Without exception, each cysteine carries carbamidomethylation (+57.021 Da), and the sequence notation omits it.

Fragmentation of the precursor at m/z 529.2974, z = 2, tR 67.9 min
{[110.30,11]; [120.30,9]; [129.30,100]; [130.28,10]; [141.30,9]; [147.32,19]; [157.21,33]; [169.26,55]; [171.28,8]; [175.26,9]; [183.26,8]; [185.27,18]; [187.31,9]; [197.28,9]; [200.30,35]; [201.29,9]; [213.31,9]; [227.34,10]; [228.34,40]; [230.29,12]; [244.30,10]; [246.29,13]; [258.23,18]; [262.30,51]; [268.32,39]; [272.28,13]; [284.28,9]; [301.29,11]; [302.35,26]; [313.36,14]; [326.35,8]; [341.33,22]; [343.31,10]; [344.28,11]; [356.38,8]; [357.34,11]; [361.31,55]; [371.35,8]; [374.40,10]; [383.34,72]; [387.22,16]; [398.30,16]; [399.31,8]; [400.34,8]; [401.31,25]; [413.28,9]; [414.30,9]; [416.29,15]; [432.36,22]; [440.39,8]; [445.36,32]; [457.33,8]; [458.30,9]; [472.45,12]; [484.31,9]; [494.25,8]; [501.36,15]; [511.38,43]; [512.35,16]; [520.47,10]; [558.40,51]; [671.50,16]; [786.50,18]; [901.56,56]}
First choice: GVDDIIAQVK - 0.50 or GVDDILAQVK - 0.50
Mass alone cannot separate the I and L versions.
Measured neutral mass: 1056.580 Da
Marked peaks, assuming the first:
a2 or y1-18 129.30
y1 147.32
b2 157.21
y2 246.29
b3 272.28
y3-18 356.38
y3 374.40
b4 387.22
y4 445.36
p-18(2+) 520.47
y5 558.40
y6 671.50
y7 786.50
y8 901.56

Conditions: The sample: organism: Salmonella enterica serovar Typhimurium; material: cells; medium: M9CA medium with glucose. Peptides were produced with trypsin as the protease. Measurements were performed with Orbitrap Fusion Lumos as the instrument. Fragment tolerance: 0.5 m/z.